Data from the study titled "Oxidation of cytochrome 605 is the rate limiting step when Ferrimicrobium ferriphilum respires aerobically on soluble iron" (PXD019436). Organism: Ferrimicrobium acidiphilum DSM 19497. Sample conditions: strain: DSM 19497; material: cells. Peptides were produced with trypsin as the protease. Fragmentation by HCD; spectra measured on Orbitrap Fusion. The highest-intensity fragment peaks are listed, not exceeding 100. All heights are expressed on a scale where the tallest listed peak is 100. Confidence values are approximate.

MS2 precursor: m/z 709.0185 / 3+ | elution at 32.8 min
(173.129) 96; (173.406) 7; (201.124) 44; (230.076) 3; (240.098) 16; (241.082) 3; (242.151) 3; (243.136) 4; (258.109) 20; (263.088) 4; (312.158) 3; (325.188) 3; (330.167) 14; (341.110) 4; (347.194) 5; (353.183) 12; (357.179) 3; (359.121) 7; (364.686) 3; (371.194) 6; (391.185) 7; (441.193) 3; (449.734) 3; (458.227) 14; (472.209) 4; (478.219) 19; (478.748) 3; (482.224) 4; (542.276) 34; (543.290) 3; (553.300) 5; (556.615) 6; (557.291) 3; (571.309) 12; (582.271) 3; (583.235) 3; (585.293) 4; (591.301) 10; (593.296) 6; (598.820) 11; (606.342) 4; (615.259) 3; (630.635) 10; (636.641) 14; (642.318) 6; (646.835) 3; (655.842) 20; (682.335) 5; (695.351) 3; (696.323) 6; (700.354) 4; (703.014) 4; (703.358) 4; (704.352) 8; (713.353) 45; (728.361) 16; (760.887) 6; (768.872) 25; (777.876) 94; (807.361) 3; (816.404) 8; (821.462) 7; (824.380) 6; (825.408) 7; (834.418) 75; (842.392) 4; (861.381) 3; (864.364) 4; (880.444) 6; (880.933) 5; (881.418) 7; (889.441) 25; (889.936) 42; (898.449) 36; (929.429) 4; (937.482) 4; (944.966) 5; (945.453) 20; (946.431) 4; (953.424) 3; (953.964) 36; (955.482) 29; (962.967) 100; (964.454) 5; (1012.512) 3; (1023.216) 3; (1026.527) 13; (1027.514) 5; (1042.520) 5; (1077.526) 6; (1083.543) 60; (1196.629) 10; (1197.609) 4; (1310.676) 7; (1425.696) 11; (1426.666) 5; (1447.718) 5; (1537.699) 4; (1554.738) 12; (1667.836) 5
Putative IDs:
* TVEQLEDNLGAGGLHLSKDE (confident)
Modified residues: none | Molecular formula: C89H145N25O35 | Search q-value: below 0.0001 | From protein: L-glyceraldehyde 3-phosphate reductase (gpr4, A0A0D8FRD9) | Species: Ferrimicrobium acidiphilum | Precursor neutral mass: 2124.034 Da
Peak annotations: {"y2+": 263.088, "y3+": 391.185, "y4+": 478.219, "y5+": 591.301, "y6+": 728.361, "y6++": 364.686, "y8++": 449.734, "y9+": 955.482, "y10+": 1026.527, "y11+": 1083.543, "y11++": 542.276, "y12+": 1196.629, "y12++": 598.820, "y13+": 1310.676, "y13++": 655.842, "y14+": 1425.696, "y14++": 713.353, "y15+": 1554.738, "y15++": 777.876, "y16+": 1667.836, "y16++": 834.418, "y18++": 962.967, "y18+++": 642.318, "y19++": 1012.512, "b2+": 201.124, "b3+": 330.167, "b4+": 458.227, "b5+": 571.309, "b6+": 700.354, "b8+": 929.429, "b9+": 1042.520, "y8-H2O+": 880.444, "y9-H2O+": 937.482, "y13-H2O++": 646.835, "y14-H2O++": 704.352, "y15-NH3+": 1537.699, "y15-H2O++": 768.872, "y16-H2O++": 825.408, "y17-H2O++": 889.441, "y17-NH3++": 889.936, "y18-H2O++": 953.964, "b3-H2O+": 312.158, "b4-NH3+": 441.193, "b5-H2O+": 553.300, "b6-H2O+": 682.335, "a2+": 173.129, "p-H2O+++": 703.014, "int. DN": 230.076, "int. EQ-H2O": 240.098, "int. QL": 242.151, "int. LE": 243.136, "int. EQ": 258.109, "int. EDN-H2O": 341.110, "int. EQL-H2O": 353.183, "int. VEQ": 357.179, "int. EDN": 359.121, "int. EQL": 371.194, "int. LEDN": 472.209}